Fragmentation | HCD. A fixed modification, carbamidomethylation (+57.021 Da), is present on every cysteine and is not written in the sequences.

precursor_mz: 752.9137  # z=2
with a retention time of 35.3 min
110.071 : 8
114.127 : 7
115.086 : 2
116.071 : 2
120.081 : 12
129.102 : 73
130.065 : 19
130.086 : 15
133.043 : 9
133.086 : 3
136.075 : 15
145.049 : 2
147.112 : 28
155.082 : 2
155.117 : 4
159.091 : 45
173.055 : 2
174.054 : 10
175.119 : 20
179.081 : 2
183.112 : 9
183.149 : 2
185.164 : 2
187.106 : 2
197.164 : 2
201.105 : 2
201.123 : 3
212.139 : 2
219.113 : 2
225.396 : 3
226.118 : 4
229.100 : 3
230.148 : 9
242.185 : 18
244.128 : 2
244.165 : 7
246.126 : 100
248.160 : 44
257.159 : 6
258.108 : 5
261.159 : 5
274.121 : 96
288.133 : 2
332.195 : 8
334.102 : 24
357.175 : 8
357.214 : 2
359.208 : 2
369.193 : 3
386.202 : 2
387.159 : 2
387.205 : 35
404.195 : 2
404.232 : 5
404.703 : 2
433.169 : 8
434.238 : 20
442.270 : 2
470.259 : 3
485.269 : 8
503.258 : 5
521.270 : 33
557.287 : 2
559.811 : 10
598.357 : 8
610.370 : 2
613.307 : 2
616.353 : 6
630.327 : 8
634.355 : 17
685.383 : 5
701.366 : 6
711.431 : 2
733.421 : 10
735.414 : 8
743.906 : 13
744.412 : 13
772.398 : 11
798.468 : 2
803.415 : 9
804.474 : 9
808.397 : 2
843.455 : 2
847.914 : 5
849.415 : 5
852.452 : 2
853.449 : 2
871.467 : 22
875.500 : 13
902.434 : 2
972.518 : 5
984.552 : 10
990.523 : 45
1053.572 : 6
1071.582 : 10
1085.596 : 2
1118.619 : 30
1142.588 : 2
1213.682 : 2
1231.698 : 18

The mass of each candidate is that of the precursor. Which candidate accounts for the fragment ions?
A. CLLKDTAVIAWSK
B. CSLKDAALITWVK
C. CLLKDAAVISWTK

Final answer: C, CLLKDAAVISWTK. Matched b and y ions by option: 11 for A, 3 for B and 20 for C.

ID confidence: confident
Annotation:
129.102: y1-H2O
130.086: y1-NH3
133.043: a1
147.112: y1
159.091: Imm-W
183.112: int IS-H2O
201.123: int IS
230.148: y2-H2O
242.185: int LK
244.128: int KD
246.126: a2
248.160: y2
258.108: int DAA
274.121: b2
288.133: int WT
357.175: int DAAV
357.214: int LKD
359.208: a3
369.193: b3-H2O
386.202: int KDAA
387.205: b3
434.238: y3
503.258: y4-H2O
521.270: y4
559.811: y10^2
616.353: y11^2
630.327: b5
634.355: y5
701.366: b6
733.421: y6
743.906: precursor-H2O^2
744.412: precursor-H2O^2 M+1
772.398: b7
853.449: b8-H2O
871.467: b8
875.500: y8
972.518: y9-H2O
984.552: b9
990.523: y9
1053.572: b10-H2O
1071.582: b10
1118.619: y10
1213.682: y11-H2O
1231.698: y11